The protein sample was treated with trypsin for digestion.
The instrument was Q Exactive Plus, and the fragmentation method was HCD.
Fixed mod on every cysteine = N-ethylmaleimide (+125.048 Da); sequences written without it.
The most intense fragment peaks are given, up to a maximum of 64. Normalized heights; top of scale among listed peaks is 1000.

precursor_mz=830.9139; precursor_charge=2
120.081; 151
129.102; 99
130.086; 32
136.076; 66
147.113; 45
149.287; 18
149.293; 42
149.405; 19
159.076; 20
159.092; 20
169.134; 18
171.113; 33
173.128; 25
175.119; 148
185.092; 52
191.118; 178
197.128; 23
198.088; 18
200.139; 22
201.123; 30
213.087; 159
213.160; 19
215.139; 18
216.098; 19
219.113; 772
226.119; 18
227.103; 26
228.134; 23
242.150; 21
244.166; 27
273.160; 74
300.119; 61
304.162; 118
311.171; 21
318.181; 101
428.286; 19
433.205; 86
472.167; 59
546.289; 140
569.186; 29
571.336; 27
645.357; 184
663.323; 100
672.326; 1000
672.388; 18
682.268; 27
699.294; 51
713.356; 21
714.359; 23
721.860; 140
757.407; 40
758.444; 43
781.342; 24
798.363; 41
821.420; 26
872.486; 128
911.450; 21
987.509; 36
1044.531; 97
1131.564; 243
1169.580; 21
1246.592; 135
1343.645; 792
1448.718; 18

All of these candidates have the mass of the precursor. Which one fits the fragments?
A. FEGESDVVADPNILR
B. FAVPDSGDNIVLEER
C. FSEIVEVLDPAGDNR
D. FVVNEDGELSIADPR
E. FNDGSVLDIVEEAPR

Answer: B

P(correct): 99%
Peaks accounted for: 120.081 (immonium F); 169.134 (internal-VP-CO); 171.113 (internal-AV); 175.119 (y1); 185.092 (internal-PD-CO); 191.118 (a2); 197.128 (internal-VP); 200.139 (internal-NI-CO); 213.087 (internal-PD); 213.160 (internal-IV); 219.113 (b2); 228.134 (internal-NI); 300.119 (internal-PDS); 304.162 (y2); 318.181 (b3); 433.205 (y3); 472.167 (internal-PDSGD); 546.289 (y4); 645.357 (y5); 663.323 (y12-H2O^2); 672.326 (y12^2); 721.860 (y13^2); 758.444 (y6); 872.486 (y7); 987.509 (y8); 1044.531 (y9); 1131.564 (y10); 1246.592 (y11); 1343.645 (y12)